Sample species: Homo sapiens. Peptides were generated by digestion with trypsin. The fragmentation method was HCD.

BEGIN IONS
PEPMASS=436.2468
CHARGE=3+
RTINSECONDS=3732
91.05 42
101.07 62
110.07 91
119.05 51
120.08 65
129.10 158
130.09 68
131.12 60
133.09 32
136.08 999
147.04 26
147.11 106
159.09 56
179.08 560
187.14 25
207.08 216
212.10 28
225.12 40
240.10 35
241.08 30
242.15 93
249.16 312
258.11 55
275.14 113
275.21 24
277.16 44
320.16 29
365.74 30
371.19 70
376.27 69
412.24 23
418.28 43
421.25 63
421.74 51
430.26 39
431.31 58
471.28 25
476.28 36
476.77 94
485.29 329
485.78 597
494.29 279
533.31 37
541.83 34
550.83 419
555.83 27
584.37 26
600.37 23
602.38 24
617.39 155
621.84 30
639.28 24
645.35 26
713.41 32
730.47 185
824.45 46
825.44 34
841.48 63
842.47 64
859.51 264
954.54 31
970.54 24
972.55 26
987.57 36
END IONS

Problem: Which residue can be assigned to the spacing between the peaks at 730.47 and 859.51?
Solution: Taking the difference yields 129.04, in agreement with glutamate (E), residue mass 129.04.

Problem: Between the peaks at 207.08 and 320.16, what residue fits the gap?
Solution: Taking the difference yields 113.08, in agreement with leucine or isoleucine (L/I), residue mass 113.08.

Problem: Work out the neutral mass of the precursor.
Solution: By the relation M = (m/z − 1.00728) × 3, M is 1305.719 Da.

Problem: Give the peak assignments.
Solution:
147.11,y1
275.21,y2
431.31,y3
617.39,y4
730.47,y5
365.74,y5++
859.51,y6
430.26,y6++
987.57,y7
494.29,y7++
550.83,y8++
207.08,b1
320.16,b2
129.10,y1-H2O
130.09,y1-NH3
421.25,y6-H2O++
970.54,y7-NH3
485.29,y7-H2O++
485.78,y7-NH3++
541.83,y8-H2O++
179.08,a1
240.10,internal-QE-H2O
242.15,internal-IQ
258.11,internal-QE
371.19,internal-IQE
471.28,internal-WRK
584.37,internal-LWRK
101.07,Imm-Q
136.08,Imm-Y
159.09,Imm-W

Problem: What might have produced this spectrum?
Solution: (carb)-YIQELWRKK
Est. probability: 99%
Other candidates: none in contention

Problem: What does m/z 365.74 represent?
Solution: Ion y5++ is the peak at m/z 365.74: the last 5 residues (LWRKK), charge 2+.

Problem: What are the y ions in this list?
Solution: y1, y2, y3, y4, y5, y6, y7 and y8.

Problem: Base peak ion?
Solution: At m/z 136.08 the ion is Imm-Y, which denotes the immonium ion of tyrosine.

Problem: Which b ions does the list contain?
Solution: b1 and b2.